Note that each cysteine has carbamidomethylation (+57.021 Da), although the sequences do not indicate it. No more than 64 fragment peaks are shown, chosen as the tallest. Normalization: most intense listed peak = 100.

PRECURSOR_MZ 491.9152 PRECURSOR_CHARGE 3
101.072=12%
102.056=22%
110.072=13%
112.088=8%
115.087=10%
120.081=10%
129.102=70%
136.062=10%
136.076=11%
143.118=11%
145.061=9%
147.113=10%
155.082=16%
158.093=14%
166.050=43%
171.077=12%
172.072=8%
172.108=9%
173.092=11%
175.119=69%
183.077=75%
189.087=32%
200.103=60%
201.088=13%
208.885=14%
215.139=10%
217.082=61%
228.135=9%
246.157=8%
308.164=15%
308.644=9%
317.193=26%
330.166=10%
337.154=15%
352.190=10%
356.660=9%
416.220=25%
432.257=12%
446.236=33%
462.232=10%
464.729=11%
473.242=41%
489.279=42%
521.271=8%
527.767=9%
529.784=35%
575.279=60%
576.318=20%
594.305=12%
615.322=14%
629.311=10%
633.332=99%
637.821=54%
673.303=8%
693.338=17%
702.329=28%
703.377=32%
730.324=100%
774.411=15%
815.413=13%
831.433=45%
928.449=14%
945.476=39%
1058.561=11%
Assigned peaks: imm. Q at 101.072 | imm. E at 102.056 | imm. R-NH3 at 112.088 | y(1)-NH3 at 158.093 | NG internal at 172.072 | a(2) at 172.108 | EA-CO internal at 173.092 | y(1) at 175.119 | b(2)-NH3 at 183.077 | SE-CO internal at 189.087 | b(2) at 200.103 | EA internal at 201.088 | SE internal at 217.082 | LN internal at 228.135 | y(2) at 246.157 | y(3) at 317.193 | SEL internal at 330.166 | y(6)²⁺ at 352.190 | y(8)²⁺ at 416.220 | y(4) at 446.236 | y(9)-NH3²⁺ at 464.729 | y(9)²⁺ at 473.242 | y(10)-NH3²⁺ at 521.271 | y(10)²⁺ at 529.784 | y(5) at 575.279 | y(11)²⁺ at 594.305 | y(12)-NH3²⁺ at 629.311 | y(12)²⁺ at 637.821 | y(13)-NH3²⁺ at 693.338 | y(6) at 703.377 | y(7) at 774.411 | y(8) at 831.433 | y(9)-NH3 at 928.449 | y(9) at 945.476 | y(10) at 1058.561
Likeliest peptide: AQSELNGAKEEAAR (confidence 99%)
Modifications: none; Calculated monoisotopic mass: 1472.7219 Da; Bonds covered: 12 of 13; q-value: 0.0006; Measured neutral mass: 1472.724 Da; Residues whose order the peaks leave open: A1-Q2

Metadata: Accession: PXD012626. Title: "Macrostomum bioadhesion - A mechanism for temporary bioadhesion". Biological source: Macrostomum lignano. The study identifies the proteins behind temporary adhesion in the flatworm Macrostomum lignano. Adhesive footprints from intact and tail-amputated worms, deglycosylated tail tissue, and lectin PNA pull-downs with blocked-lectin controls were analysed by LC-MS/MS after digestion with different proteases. Recorded for this sample: strain: DV1. Proteolysis: trypsin. MS instrument: Q Exactive | fragmentation: HCD.